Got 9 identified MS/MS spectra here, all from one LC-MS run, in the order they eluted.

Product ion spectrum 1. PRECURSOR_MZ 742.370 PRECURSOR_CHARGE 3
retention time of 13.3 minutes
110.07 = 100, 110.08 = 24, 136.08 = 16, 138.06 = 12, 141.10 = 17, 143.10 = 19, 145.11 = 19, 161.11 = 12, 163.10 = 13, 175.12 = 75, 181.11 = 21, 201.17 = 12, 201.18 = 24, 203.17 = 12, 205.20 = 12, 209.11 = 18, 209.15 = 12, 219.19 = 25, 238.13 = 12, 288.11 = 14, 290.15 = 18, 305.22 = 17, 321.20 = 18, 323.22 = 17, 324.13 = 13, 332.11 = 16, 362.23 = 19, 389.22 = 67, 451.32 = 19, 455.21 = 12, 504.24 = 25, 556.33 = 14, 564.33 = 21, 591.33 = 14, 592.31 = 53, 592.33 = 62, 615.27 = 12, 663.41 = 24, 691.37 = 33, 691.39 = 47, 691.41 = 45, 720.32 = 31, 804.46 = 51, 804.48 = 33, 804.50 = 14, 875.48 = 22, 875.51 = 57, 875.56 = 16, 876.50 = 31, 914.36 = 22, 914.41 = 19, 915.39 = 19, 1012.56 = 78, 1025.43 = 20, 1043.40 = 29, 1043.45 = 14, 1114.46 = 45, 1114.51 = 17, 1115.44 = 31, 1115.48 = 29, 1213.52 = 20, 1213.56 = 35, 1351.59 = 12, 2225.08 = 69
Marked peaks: 175.12 y1 +R | 389.22 y3 +VD | 504.24 y4 +D | 720.32 y6 +SE | 914.41 y8 +GH | 1043.45 y9 +E | 1114.46 y10 +A | 1213.56 y11 +V | 592.33 b3 +(+304.21)-TGE | 691.39 b4 +V | 804.48 b5 +I | 875.51 b6 +A | 1012.56 b7 +H | 556.33 b8^2 +V | 615.27 y5-18 | 1025.43 y9-18 | 564.33 a3 | 209.11 AH internal | 332.11 SED internal | 110.07 immonium H
Candidate: (+304.21)-TGEVIAHVAEGHSEDVDR
P(correct): 99%
Elemental formula: C86[13C]7H149N28[15N]O34; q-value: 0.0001

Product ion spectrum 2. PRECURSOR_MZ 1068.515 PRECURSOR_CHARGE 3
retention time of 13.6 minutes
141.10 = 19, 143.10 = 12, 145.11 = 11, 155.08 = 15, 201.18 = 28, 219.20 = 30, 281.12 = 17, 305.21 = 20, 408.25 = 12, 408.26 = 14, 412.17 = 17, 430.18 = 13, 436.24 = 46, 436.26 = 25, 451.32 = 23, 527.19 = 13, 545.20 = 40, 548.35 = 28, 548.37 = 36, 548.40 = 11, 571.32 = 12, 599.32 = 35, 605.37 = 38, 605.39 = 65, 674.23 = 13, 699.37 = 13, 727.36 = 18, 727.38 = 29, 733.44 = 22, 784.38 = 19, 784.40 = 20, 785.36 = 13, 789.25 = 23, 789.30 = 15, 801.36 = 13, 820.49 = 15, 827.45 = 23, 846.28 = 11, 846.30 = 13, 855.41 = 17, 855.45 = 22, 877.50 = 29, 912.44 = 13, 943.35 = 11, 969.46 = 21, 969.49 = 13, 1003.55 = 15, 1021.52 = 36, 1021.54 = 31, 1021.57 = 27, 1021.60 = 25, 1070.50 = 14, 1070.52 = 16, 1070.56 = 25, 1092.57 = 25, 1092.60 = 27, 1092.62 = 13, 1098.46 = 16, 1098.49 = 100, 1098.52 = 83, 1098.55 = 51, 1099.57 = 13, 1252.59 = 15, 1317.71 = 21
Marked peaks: 451.32 y1 +K(+304.21) | 548.37 y2 +P | 605.39 y3 +G | 733.44 y5 +GA | 820.49 y6 +S | 877.50 y7 +G | 1021.57 y9 +GS | 1092.60 y10 +A | 1317.71 y13 +GPA | 599.32 b2 +(+304.21)-MY | 727.38 b3 +Q | 784.40 b4 +G | 912.44 b6 +AG | 969.49 b7 +G | 1098.52 b8 +E | 1252.59 b10 +PG | 1003.55 y9-18 | 408.26 a1 | 571.32 a2 | 699.37 a3 | 1070.52 a8 | 545.20 PGGSMD internal | 305.21 whole tag
Candidate: (+304.21)-MYQGAGGEPGGSMDEDGPAAGSGSGAGPK(+304.21)
P(correct): 99%
Elemental formula: C118[13C]14H207N37[15N]2O49S2; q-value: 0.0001

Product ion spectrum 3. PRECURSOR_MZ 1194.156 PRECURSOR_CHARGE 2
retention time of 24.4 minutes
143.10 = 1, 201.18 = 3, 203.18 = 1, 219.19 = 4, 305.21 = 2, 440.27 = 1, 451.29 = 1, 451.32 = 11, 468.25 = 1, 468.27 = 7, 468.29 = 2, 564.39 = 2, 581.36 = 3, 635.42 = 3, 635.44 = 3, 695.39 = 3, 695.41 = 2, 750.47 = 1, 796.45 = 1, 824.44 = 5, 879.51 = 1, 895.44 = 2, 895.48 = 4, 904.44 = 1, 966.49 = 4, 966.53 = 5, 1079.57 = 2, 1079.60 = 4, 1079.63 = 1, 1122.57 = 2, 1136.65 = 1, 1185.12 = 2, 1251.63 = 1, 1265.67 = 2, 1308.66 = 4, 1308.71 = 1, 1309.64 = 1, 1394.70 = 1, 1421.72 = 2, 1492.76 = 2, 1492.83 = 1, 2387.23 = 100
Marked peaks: 451.32 y1 +K(+304.21) | 564.39 y2 +I | 635.44 y3 +A | 750.47 y4 +D | 879.51 y5 +E | 1122.57 y7 +EN | 1251.63 y8 +E | 1308.66 y9 +G | 1421.72 y10 +L | 1492.76 y11 +A | 468.27 b1 +(+304.21)-Y | 581.36 b2 +L | 695.41 b3 +N | 824.44 b4 +E | 895.48 b5 +A | 966.53 b6 +A | 1079.60 b7 +L | 1265.67 b9 +GE | 1394.70 b10 +E | 895.44 y14-17^2 | 796.45 a4 | 1185.12 prec-18^2 | 305.21 whole tag
Candidate: (+304.21)-YLNEAALGEENEDAIK(+304.21)
P(correct): 99%
Elemental formula: C90[13C]14H167N25[15N]2O36; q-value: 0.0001

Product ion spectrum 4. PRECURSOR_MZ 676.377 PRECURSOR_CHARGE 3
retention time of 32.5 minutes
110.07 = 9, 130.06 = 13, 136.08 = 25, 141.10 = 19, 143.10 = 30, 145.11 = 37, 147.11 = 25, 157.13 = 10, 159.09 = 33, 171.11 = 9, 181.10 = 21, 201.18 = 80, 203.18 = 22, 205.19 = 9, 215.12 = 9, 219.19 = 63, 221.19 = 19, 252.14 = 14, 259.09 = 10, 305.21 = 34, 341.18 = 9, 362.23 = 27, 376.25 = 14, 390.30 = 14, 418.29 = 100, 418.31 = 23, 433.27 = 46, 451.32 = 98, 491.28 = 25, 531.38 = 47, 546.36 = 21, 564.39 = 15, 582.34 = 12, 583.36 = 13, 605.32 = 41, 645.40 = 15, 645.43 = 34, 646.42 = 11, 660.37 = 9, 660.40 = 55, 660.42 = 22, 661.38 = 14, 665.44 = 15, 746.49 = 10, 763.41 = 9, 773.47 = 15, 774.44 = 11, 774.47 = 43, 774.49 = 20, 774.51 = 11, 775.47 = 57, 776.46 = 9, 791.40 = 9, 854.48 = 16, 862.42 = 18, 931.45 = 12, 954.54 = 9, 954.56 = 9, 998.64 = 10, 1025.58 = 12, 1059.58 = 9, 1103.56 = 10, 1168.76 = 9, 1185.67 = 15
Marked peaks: 451.32 y1 +K(+304.21) | 564.39 y2 +L | 665.44 y3 +T | 583.36 y8^2 | 376.25 b1 +(+304.21)-A | 491.28 b2 +D | 605.32 b3 +N | 791.40 b4 +W | 862.42 b5 +A | 931.45 b6-18 | 1103.56 b8-18 | 159.09 immonium W | 305.21 whole tag
Candidate: (+304.21)-ADNWASATIQTLK(+304.21)
P(correct): 99%
Elemental formula: C76[13C]14H147N23[15N]2O27; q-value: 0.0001

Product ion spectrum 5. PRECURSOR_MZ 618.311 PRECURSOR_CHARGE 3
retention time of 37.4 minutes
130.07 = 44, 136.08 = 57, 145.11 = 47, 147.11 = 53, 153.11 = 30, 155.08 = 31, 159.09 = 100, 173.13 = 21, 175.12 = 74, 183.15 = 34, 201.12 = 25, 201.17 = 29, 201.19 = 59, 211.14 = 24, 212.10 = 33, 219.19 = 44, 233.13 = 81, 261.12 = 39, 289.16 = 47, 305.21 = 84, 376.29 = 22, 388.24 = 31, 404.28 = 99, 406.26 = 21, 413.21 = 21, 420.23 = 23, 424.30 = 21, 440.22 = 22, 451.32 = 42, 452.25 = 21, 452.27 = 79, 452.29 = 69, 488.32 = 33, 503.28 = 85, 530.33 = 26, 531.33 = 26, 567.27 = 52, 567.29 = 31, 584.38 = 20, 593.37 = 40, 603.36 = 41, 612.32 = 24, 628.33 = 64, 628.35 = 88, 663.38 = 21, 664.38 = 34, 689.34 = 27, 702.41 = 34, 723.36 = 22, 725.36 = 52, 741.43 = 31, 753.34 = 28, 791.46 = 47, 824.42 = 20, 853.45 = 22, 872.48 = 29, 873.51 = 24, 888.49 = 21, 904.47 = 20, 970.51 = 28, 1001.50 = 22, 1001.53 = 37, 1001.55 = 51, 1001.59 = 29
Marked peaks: 175.12 y1 +R | 289.16 y2 +N | 628.35 y5 +PLE | 741.43 y6 +I | 1001.53 y8 +PY | 452.25 b1 +(+304.21)-M(+15.99) | 567.27 b2 +D | 753.34 b3 +W | 503.28 b2-64 | 725.36 a3 | 612.32 prec-18^3 | 136.08 immonium Y | 159.09 immonium W | 305.21 whole tag
Candidate: (+304.21)-M(+15.99)DWVPYIPLENR
P(correct): 99%
Elemental formula: C78[13C]7H129N20[15N]O23S; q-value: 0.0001

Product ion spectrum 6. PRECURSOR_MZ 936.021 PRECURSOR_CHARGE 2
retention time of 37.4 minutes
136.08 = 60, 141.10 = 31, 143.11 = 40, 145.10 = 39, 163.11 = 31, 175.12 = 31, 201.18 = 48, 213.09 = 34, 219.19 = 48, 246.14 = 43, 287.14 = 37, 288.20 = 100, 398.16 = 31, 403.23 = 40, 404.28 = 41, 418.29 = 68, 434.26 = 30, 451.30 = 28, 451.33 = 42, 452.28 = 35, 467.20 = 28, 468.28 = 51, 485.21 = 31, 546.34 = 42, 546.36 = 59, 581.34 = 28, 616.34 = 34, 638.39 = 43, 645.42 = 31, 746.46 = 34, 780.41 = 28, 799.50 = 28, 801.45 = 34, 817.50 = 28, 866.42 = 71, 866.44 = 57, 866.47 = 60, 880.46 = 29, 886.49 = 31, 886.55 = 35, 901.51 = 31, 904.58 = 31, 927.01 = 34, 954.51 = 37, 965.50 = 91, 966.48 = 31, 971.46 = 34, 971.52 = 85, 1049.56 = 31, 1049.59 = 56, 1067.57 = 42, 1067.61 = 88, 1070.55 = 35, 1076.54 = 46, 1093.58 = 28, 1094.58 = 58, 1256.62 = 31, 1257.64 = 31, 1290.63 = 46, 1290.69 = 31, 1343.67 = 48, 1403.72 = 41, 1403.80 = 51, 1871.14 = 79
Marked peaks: 175.12 y1 +R | 403.23 y3 +EV | 971.52 y9 | 1290.69 y12 +GYV | 468.28 b1 +(+304.21)-Y | 638.39 b3 +LG | 801.45 b4 +Y | 954.51 y9-17 | 927.01 prec-18^2 | 136.08 immonium Y
Candidate: (+304.21)-YLGYVPALTADEVR
P(correct): 99%
Elemental formula: C79[13C]7H135N20[15N]O25; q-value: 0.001

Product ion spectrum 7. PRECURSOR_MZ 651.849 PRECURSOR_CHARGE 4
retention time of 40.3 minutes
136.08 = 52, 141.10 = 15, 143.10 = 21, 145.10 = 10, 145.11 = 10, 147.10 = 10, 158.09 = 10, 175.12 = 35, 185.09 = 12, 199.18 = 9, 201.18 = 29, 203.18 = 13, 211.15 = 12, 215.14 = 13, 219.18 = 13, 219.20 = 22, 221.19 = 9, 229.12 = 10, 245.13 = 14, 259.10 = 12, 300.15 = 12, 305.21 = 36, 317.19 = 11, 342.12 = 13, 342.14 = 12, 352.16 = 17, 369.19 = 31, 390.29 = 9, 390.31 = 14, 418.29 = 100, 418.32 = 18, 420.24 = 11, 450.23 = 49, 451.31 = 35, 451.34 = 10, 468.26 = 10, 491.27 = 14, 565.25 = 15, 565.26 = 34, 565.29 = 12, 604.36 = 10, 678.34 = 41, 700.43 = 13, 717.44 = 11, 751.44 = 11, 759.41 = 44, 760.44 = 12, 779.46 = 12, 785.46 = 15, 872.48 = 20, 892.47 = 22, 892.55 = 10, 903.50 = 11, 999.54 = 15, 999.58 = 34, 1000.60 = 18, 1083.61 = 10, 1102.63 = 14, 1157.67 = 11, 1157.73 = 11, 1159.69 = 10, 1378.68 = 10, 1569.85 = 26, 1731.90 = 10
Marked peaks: 175.12 y1 +R | 450.23 y4 +TSS | 565.26 y5 +D | 678.34 y6 +I | 892.47 y8 +TI | 1102.63 y10 +PI | 1569.85 y14 | 418.29 b1 +(+304.21)-L | 759.41 b4 +PED | 158.09 y1-17 | 245.13 y2-17 | 390.31 a1 | 136.08 immonium Y | 305.21 whole tag
Candidate: (+304.21)-LPEDLYPDRVPITIIDTSSR
P(correct): 90%
Elemental formula: C109[13C]7H190N29[15N]O37; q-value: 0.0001
Likely also present: (+304.21)-GELIGEILR/2 at m/z 652.39, with 491.27 b2 | 604.36 b3 | 700.43 y6 | 717.44 b4 | 903.50 b6

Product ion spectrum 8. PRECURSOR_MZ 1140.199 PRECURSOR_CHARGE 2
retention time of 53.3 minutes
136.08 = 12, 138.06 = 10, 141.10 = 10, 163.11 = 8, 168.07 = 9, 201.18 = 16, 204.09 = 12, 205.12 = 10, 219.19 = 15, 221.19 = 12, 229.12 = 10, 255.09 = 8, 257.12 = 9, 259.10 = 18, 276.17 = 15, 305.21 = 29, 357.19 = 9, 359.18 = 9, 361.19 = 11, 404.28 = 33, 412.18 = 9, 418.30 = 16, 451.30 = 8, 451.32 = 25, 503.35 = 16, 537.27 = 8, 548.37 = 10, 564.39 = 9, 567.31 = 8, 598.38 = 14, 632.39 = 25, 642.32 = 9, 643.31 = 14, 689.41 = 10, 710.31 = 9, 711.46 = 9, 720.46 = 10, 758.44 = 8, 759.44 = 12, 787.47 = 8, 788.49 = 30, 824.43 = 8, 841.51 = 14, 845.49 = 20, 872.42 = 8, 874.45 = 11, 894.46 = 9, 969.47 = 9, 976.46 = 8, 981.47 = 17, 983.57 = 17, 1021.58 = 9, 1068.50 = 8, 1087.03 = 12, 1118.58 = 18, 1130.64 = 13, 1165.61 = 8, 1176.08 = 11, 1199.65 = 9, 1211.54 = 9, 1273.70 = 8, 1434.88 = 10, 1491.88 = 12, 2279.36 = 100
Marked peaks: 451.32 y1 +K(+304.21) | 598.38 y2 +F | 711.46 y3 +L | 1434.88 y10 | 1491.88 y11 +G | 404.28 b1 +(+304.21)-V | 503.35 b2 +V | 632.39 b3 +E | 689.41 b4 +G | 788.49 b5 +V | 845.49 b6 +G | 787.47 y12-17^2 | 305.21 whole tag
Candidate: (+304.21)-VVEGVGPGVEVIELFK(+304.21)
P(correct): 99%
Elemental formula: C92[13C]14H175N23[15N]2O29; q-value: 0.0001

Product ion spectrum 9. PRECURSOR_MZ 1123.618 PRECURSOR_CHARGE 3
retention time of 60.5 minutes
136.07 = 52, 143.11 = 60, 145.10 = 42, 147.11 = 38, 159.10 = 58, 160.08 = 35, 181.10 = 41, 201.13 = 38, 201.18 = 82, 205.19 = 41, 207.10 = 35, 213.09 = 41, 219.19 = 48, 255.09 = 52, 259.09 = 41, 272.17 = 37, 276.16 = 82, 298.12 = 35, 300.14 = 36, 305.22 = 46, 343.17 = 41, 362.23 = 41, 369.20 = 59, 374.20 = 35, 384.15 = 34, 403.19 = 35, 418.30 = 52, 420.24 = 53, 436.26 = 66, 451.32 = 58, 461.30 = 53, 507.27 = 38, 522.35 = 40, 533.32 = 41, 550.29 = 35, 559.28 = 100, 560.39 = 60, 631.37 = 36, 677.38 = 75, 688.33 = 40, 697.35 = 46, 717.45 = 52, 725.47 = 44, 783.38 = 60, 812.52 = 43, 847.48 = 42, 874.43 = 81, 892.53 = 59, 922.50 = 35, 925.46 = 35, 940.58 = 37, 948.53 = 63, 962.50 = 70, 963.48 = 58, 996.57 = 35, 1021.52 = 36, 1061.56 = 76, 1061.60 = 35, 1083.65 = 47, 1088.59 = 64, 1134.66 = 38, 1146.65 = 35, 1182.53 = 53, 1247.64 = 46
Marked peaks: 725.47 y6 | 1083.65 y10 | 420.24 b1 +(+304.21)-D | 507.27 b2 +S | 677.38 b4 +VA | 847.48 b6 +VA | 962.50 b7 +D | 1061.56 b8 +V | 1247.64 b9 +W | 533.32 y10-18^2 | 136.07 immonium Y | 305.22 whole tag
Candidate: (+304.21)-DSVAVADVWPSTSAFDGYLSALSPLQLVR
P(correct): 90%
Elemental formula: C146[13C]7H238N37[15N]O47; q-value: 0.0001

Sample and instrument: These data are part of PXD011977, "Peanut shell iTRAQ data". The origin of the sample is Arachis hypogaea. The sample: run type: fraction series; material: shell; extract: high-pH reversed-phase peptide fraction; itraq channels: mixed treatment conditions. Proteins were subjected to digestion with trypsin. MS instrument: TripleTOF 5600.